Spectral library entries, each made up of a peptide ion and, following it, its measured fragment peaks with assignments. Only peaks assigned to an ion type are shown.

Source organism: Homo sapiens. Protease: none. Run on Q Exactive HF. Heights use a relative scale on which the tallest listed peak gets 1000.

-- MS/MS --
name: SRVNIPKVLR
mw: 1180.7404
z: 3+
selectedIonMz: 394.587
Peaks
1181.748 (1000) [prec],
612.421 (461) [y5],
595.397 (12) [y5-17],
570.337 (131) [b5],
542.341 (152) [a5],
515.368 (107) [y4],
457.252 (281) [b4],
389.246 (13) [b7-18^2+],
387.272 (130) [y3],
288.203 (18) [y2],
229.131 (11) [b4^2+],
226.155 (44) [int(PK)],
175.120 (28) [y1],
86.097 (194) [imm. L/I]
Confidence: 99%

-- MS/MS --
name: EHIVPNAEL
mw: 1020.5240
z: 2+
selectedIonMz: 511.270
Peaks
761.393 (167) [b7],
690.355 (502) [b6],
479.262 (1000) [b4],
461.253 (219) [b4-18],
451.269 (112) [a4],
412.182 (130) [int(PNAE)],
380.194 (875) [b3],
362.181 (125) [b3-18],
267.109 (260) [b2],
249.099 (189) [b2-18],
243.135 (400) [y2-18],
212.103 (214) [int(PN)],
201.088 (181) [int(AE)],
132.102 (601) [y1],
110.072 (156) [imm. H],
102.056 (759) [a1],
87.056 (73) [imm. N],
86.097 (930) [imm. L/I],
84.045 (390) [imm. E-18],
72.081 (114) [imm. V]
Confidence: 99%

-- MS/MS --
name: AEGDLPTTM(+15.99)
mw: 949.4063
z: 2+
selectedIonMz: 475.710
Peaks
465.202 (833) [y4],
447.193 (263) [y4-18],
373.135 (206) [b4],
267.101 (470) [y2],
201.087 (1000) [b2],
173.093 (674) [a2],
166.054 (708) [y1],
102.056 (381) [imm. E],
86.097 (872) [imm. L/I],
84.045 (450) [imm. E-18],
74.061 (163) [imm. T],
70.066 (641) [imm. P]
Confidence: 99%

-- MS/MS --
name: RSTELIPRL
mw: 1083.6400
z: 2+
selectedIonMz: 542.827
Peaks
1084.645 (536) [prec],
928.543 (130) [y8],
700.398 (144) [b6],
672.404 (99) [a6],
587.314 (49) [b5],
474.233 (64) [b4],
368.230 (143) [y3-17],
132.102 (62) [y1],
86.097 (1000) [imm. L/I],
84.045 (62) [imm. E-18]
Confidence: 99%